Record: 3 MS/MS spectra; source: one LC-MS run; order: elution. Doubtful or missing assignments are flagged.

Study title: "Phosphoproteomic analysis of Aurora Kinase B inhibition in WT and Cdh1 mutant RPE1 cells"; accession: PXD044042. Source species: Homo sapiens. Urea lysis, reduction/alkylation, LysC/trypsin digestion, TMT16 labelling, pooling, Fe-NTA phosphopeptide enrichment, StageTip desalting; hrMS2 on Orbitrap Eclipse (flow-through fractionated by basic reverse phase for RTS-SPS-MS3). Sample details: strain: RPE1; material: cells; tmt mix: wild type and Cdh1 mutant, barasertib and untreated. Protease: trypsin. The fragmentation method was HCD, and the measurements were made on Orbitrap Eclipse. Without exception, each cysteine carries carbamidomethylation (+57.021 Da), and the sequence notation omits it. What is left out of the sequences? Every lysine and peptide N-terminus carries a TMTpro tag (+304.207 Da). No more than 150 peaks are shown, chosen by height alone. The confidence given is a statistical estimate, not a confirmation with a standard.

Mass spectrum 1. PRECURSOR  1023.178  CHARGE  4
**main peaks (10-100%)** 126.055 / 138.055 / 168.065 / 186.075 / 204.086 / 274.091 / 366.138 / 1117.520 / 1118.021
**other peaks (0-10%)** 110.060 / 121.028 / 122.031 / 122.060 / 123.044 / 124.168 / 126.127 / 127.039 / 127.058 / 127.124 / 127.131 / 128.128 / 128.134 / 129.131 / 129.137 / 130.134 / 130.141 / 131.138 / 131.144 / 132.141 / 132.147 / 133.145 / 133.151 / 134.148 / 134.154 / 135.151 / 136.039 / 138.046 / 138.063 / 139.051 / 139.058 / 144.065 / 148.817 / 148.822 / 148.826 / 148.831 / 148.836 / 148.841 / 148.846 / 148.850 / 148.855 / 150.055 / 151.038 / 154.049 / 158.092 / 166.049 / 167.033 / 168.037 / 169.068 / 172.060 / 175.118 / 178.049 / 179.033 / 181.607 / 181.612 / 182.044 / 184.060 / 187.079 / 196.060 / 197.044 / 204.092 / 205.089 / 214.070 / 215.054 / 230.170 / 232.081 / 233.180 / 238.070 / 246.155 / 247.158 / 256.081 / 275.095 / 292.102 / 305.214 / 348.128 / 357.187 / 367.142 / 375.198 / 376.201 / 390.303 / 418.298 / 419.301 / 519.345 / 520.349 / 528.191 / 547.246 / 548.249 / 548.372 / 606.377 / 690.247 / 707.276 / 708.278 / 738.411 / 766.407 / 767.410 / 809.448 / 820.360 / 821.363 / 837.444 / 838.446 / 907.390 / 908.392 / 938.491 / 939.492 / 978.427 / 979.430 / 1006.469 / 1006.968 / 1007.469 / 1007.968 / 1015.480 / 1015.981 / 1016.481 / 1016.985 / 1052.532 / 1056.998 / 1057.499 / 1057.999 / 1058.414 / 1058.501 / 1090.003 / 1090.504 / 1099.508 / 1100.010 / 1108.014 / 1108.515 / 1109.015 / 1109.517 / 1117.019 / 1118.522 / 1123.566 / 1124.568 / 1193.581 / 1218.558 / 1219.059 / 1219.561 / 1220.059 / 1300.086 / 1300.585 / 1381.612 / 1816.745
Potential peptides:
#1 LTSCATNASICGDEAR carrying about 2060 Da of N-glycan of unsettled composition, highly likely
Ion assignments:
138.055 → HexNAc fragment
204.086 → HexNAc
168.065 → HexNAc-2H2O
186.075 → HexNAc-H2O
1117.520 → Y1++ M+1
366.138 → HexHexNAc
274.091 → NeuAc-H2O
1118.021 → Y1++ M+2
139.058 → HexNAc fragment M+1
1117.019 → Y1++
144.065 → HexNAc fragment
375.198 → y3
205.089 → HexNAc M+1
418.298 → b1
1015.981 → Y0++ M+1
1016.481 → Y0++ M+2
131.138 → tag reporter
128.134 → tag reporter
1015.480 → Y0++
132.147 → tag reporter
133.145 → tag reporter
292.102 → NeuAc
1118.522 → Y1++ M+3
169.068 → HexNAc-2H2O M+1
246.155 → y2
130.134 → tag reporter
1219.561 → Y2++ M+2
367.142 → HexHexNAc M+1
134.154 → tag reporter
134.148 → tag reporter
131.144 → tag reporter
132.141 → tag reporter
129.137 → tag reporter
129.131 → tag reporter
135.151 → tag reporter
133.151 → tag reporter
707.276 → y6
275.095 → NeuAc-H2O M+1
1219.059 → Y2++ M+1
127.131 → tag reporter
128.128 → tag reporter
130.141 → tag reporter
175.118 → y1
127.124 → tag reporter
907.390 → y8
390.303 → a1
126.127 → tag reporter
519.345 → b2
305.214 → cleaved tag
908.392 → y8 M+1
978.427 → y9
187.079 → HexNAc-H2O M+1
547.246 → y5
1218.558 → Y2++
606.377 → b3
766.407 → b4
708.278 → y6 M+1
419.301 → b1 M+1
376.201 → y3 M+1
979.430 → y9 M+1
1220.059 → Y2++ M+3
738.411 → a4
1016.985 → Y0++ M+3
767.410 → b4 M+1
247.158 → y2 M+1
357.187 → y3-H2O
520.349 → b2 M+1
548.249 → y5 M+1

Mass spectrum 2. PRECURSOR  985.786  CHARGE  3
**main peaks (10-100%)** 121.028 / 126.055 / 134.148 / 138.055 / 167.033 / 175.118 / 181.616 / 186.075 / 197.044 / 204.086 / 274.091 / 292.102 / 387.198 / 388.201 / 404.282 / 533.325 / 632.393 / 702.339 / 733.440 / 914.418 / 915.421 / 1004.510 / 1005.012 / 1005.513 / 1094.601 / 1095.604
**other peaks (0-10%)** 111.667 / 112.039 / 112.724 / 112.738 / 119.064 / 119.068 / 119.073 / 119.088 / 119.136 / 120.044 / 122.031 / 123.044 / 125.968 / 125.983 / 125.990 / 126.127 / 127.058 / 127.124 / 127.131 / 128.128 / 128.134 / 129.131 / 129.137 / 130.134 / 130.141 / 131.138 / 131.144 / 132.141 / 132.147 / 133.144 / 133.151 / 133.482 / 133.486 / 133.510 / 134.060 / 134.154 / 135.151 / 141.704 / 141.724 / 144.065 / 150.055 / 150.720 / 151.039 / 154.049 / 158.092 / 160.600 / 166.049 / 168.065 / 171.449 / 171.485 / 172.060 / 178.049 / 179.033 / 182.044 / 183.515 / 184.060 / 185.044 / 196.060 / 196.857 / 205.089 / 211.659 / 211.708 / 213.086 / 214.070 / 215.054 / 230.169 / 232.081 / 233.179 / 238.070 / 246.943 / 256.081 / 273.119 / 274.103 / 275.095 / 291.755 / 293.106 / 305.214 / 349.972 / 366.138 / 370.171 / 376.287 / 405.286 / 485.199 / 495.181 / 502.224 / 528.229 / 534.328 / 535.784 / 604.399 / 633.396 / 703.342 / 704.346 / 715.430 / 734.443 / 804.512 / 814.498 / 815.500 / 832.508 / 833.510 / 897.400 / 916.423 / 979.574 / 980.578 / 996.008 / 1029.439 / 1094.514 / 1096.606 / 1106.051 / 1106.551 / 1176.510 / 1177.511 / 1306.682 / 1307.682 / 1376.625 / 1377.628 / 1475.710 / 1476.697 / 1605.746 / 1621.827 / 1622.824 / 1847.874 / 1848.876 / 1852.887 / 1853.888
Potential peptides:
#1 VEVTVFDPDSLDPDR, carrying O-linked sugar of composition HexNAc1Hex1NeuAc2 (+947.323 Da) at an undetermined site, highly likely
Ion assignments:
387.198 → y3
274.091 → NeuAc-H2O
1005.012 → Y0++ M+1
914.418 → y8
915.421 → y8 M+1
1004.510 → Y0++
1094.601 → b7
204.086 → HexNAc
175.118 → y1
702.339 → y6
1095.604 → b7 M+1
388.201 → y3 M+1
292.102 → NeuAc
404.282 → b1
533.325 → b2
186.075 → HexNAc-H2O
1005.513 → Y0++ M+2
632.393 → b3
733.440 → b4
134.148 → tag reporter
138.055 → HexNAc fragment
128.134 → tag reporter
275.095 → NeuAc-H2O M+1
133.151 → tag reporter
129.131 → tag reporter
144.065 → HexNAc fragment
133.144 → tag reporter
134.154 → tag reporter
135.151 → tag reporter
132.141 → tag reporter
370.171 → y3-NH3
832.508 → b5
703.342 → y6 M+1
126.127 → tag reporter
1622.824 → b12 M+1
127.124 → tag reporter
131.138 → tag reporter
127.131 → tag reporter
128.128 → tag reporter
168.065 → HexNAc-2H2O
376.287 → a1
132.147 → tag reporter
130.141 → tag reporter
130.134 → tag reporter
131.144 → tag reporter
814.498 → b5-H2O
129.137 → tag reporter
734.443 → b4 M+1
528.229 → internal-PDSLD
1621.827 → b12
979.574 → b6
715.430 → b4-H2O
916.423 → y8 M+2
305.214 → cleaved tag
1306.682 → b9
366.138 → HexHexNAc
534.328 → b2 M+1
1177.511 → y10 M+1
633.396 → b3 M+1
833.510 → b5 M+1
1176.510 → y10
1096.606 → b7 M+2
273.119 → y2-NH3
980.578 → b6 M+1
213.086 → internal-DP
502.224 → y4
1377.628 → y12 M+1
1376.625 → y12
815.500 → b5-H2O M+1
1307.682 → b9 M+1
804.512 → a5
158.092 → y1-NH3
1106.051 → Y1++
704.346 → y6 M+2
897.400 → y8-NH3
293.106 → NeuAc M+1
405.286 → b1 M+1
485.199 → y4-NH3
205.089 → HexNAc M+1
1029.439 → y9
1475.710 → y13

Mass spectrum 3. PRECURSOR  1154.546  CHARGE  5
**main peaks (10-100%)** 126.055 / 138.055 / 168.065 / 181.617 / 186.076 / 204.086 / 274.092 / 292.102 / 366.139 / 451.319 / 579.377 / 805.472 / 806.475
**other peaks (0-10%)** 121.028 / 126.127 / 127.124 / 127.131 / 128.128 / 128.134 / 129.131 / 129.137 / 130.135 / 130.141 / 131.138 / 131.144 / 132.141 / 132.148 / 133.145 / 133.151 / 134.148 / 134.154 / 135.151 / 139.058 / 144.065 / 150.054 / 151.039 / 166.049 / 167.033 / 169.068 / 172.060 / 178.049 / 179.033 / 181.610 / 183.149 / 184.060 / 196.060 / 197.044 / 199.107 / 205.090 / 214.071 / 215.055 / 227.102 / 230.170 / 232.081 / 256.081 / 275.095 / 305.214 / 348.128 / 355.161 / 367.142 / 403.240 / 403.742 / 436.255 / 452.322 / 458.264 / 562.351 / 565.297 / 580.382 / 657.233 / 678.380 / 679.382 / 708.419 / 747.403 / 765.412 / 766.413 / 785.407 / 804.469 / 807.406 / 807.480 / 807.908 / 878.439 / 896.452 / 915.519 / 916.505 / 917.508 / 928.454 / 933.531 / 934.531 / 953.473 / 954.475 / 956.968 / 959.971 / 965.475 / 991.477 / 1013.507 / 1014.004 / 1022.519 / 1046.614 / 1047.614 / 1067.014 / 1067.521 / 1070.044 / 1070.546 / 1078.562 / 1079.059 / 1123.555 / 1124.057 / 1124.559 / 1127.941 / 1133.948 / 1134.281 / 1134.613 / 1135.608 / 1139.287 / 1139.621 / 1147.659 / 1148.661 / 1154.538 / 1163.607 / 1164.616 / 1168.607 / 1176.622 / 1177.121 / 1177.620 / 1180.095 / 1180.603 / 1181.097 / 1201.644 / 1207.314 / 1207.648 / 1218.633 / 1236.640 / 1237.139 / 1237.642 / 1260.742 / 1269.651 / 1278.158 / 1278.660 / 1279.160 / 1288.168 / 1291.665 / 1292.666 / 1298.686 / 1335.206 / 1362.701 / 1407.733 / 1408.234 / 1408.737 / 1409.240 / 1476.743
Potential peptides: not identified